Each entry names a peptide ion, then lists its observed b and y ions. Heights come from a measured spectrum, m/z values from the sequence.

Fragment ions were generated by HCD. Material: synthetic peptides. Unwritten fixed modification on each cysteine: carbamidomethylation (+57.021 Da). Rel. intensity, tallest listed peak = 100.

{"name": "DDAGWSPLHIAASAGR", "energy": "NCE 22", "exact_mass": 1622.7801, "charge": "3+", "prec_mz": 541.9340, "m_z": [175.119,195.608,231.061,232.140,302.098,303.178,323.188,359.120,390.210,391.717,448.259,461.247,490.217,496.785,532.284,540.301,545.199,546.759,582.278,617.796,632.231,633.341,645.368,661.852,697.370,754.884,782.427,895.511,979.427,992.564,1079.596], "RelativeIntensity": [1,1,29,1,15,1,1,12,2,3,1,4,1,25,4,100,11,1,1,1,2,38,2,77,41,1,1,1,1,1,1], "assignment": ["y1","y4++","b2","y2","b3","y3","y7++","b4","y4","y8++","y9++","y5","b9++","y10++","y6","y11++","b5","b10++","b11++","b12++","b6","y12++","y7","y13++","y14++","y15++","y8","y9","b9","y10","y11"]}

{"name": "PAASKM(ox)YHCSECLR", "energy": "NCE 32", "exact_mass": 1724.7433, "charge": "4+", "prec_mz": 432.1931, "m_z": [169.097,175.119,224.620,240.134,288.203,448.234,451.713,481.203,519.892,562.734,577.276,664.308,743.815,824.339], "RelativeIntensity": [50,92,13,39,37,100,20,35,15,11,56,54,15,47], "assignment": ["b2","y1","y3++","b3","y2","y3","b8++","y7++","y12+++","y8++","y4","y5","y11++","y6"]}

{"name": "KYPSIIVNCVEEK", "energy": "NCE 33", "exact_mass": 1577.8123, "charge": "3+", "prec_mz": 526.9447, "m_z": [147.113,276.155,405.198,476.250,504.266,589.334,664.297,702.419,778.340,877.408,990.492], "RelativeIntensity": [57,12,9,7,21,100,27,48,86,44,7], "assignment": ["y1","y2","y3","b4","y4","b5","y5","b6","y6","y7","y8"]}

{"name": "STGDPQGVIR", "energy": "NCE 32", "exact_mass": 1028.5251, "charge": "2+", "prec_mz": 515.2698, "m_z": [175.119,189.087,246.108,286.679,288.203,335.206,361.135,387.271,392.719,421.230,444.293,471.754,572.352,586.247,643.268,669.404,742.337,784.431,841.453,855.421,942.500], "RelativeIntensity": [7,36,3,1,7,50,14,2,2,1,16,2,7,1,1,100,1,5,29,1,1], "assignment": ["y1","b2","b3","y5++","y2","y6++","b4","y3","y7++","y8++","y4","y9++","y5","b6","b7","y6","b8","y7","y8","b9","y9"]}

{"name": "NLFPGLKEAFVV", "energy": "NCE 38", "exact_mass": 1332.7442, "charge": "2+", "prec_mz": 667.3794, "m_z": [118.086,217.155,228.134,375.203,431.755,692.398,770.456,862.503,899.499,959.556,970.536,1117.604], "RelativeIntensity": [19,17,100,81,6,8,14,7,6,32,14,9], "assignment": ["y1","y2","b2","b3","y8++","y6","b7","y8","b8","y9","b9","b10"]}

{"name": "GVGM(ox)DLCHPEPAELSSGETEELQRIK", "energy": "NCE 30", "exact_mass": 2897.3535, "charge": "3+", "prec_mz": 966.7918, "m_z": [147.113,157.097,214.119,260.197,416.298,508.790,544.357,601.822,645.338,657.441,688.854,705.295,745.396,786.483,805.353,886.355,1007.010,1016.573,1075.540,1112.450,1145.616,1155.555,1202.638,1212.097,1269.611,1289.670,1376.702,1409.582], "RelativeIntensity": [10,8,9,11,39,15,25,11,25,36,36,31,15,29,12,52,100,58,42,36,11,26,58,14,22,50,56,15], "assignment": ["y1","b2","b3","y2","y3","y8++","y4","y10++","y11++","y5","y12++","b13++","y13++","y6","b15++","b8","y18++","y8","y19++","b10","y9","y20++","y10","y21++","y22++","y11","y12","b13"]}

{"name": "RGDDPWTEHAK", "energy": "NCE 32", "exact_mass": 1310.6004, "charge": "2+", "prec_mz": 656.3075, "m_z": [147.113,218.150,329.157,355.209,414.685,444.184,484.251,547.736,583.255,585.299,727.316,828.363,868.431,957.406,983.458,1094.465,1165.502], "RelativeIntensity": [10,13,13,18,3,100,4,51,29,7,8,8,46,44,5,9,3], "assignment": ["y1","y2","b3","y3","b7++","b4","y4","b9++","b10++","y5","b6","b7","y7","b8","y8","b9","b10"]}

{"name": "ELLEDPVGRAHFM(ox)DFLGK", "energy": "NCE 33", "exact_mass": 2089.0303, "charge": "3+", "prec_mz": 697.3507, "m_z": [147.113,204.134,243.134,317.218,356.218,464.287,505.742,541.260,579.314,647.822,697.356,726.349,745.882,803.396,813.883,867.917,873.417,924.459,1010.476,1294.636], "RelativeIntensity": [19,45,81,21,6,28,2,2,7,12,34,6,100,24,2,34,8,27,3,3], "assignment": ["y1","y2","b2","y3","b3","y4","y8++","y9++","y5","y11++","y12++","y6","y13++","y14++","b14++","y15++","y7","y16++","y8","y11"]}

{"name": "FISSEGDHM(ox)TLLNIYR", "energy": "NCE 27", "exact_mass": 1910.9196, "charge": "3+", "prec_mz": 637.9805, "m_z": [175.119,261.160,338.182,339.700,348.192,451.266,561.232,564.266,565.309,588.813,617.774,646.327,674.838,678.393,739.359,782.875,787.880,791.477,826.391,882.933,892.525,1039.560,1121.457,1176.619,1234.541,1348.668], "RelativeIntensity": [1,13,2,1,1,1,1,1,4,4,1,1,5,4,3,8,1,2,100,6,3,2,1,1,1,1], "assignment": ["y1","b2","y2","y5++","b3","y3","b10++","b5","y4","y9++","b11++","y10++","y11++","y5","y12++","y13++","b14++","y6","y14++","y15++","y7","y8","b10","y9","b11","y11"]}

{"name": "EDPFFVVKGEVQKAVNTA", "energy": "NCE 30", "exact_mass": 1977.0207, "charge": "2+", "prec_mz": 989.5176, "m_z": [245.077,305.146,342.130,489.198,603.346,636.266,735.335,745.422,787.914,830.473,834.403,837.448,867.483,1016.537,1144.632,1243.700], "RelativeIntensity": [17,16,19,24,24,66,87,24,24,20,28,22,100,56,41,46], "assignment": ["b2","y3","b3","b4","y6","b5","b6","y14++","b14++","y8","b7","b15++","y16++","y10","y11","y12"]}

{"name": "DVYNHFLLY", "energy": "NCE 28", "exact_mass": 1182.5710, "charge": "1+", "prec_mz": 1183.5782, "m_z": [215.103,378.166,492.209,629.268,692.377,776.336,806.420,889.420,969.483,1002.504,1068.551], "RelativeIntensity": [1,2,4,55,14,92,4,100,5,69,2], "assignment": ["b2","b3","b4","b5","y5","b6","y6","b7","y7","b8","y8"]}

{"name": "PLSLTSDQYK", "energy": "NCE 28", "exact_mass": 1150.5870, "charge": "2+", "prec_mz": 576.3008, "m_z": [147.113,211.144,298.176,310.176,438.235,512.308,640.294,741.341,842.425,854.425,941.457,1005.489,1054.542], "RelativeIntensity": [9,42,17,3,5,2,15,25,5,15,100,3,18], "assignment": ["y1","b2","b3","y2","y3","b5","y5","y6","b8","y7","y8","b9","y9"]}